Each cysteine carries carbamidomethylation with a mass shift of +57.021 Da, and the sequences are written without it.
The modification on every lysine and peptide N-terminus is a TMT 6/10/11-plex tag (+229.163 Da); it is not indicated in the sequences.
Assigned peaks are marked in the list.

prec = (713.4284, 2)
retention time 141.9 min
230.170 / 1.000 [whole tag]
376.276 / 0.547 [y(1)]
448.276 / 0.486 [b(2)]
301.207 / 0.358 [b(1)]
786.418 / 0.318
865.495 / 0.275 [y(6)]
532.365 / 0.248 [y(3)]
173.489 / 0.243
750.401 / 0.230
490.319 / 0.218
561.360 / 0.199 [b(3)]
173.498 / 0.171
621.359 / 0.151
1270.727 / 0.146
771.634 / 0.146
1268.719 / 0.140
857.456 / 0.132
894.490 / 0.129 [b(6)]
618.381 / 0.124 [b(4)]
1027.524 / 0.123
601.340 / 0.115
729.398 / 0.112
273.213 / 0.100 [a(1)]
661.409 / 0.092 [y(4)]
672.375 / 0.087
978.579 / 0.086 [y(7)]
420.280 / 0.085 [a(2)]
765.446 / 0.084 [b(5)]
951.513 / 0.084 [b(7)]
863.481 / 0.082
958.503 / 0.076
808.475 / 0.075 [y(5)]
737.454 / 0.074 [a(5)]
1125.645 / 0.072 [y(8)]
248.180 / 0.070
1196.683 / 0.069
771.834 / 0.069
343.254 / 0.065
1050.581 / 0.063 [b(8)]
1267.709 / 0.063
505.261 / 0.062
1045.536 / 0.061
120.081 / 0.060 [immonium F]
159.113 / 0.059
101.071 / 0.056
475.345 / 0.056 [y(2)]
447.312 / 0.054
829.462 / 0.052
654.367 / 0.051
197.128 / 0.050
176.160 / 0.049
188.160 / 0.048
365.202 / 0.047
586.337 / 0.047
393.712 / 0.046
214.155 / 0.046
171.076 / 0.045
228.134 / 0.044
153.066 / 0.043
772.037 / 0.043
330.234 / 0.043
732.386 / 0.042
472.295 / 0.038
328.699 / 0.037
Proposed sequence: AFIGFEGVK - 0.99
Molecular formula: C63[13C]8H110N12[15N]2O16; Calculated monoisotopic mass: 1424.8433 Da; Residues the ladder does not order: none
Likely co-fragmented peptide: LEEAGGATSVQIEMNK, charge 3, m/z 712.38; its peaks: b(2) 472.295, y(2) 490.319, b(3) 601.340, y(3) 621.359, b(4) 672.375, b(5) 729.398, y(4) 750.401, b(6) 786.418, b(7) 857.456, y(5) 863.481, b(8) 958.503, b(9) 1045.536

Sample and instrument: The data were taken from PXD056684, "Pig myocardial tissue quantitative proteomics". The origin of the sample is Sus scrofa domesticus. The sample: strain: Large White; material: myocardial tissue. The protease here was trypsin. Fragment spectra were generated by HCD and measured on Orbitrap Fusion.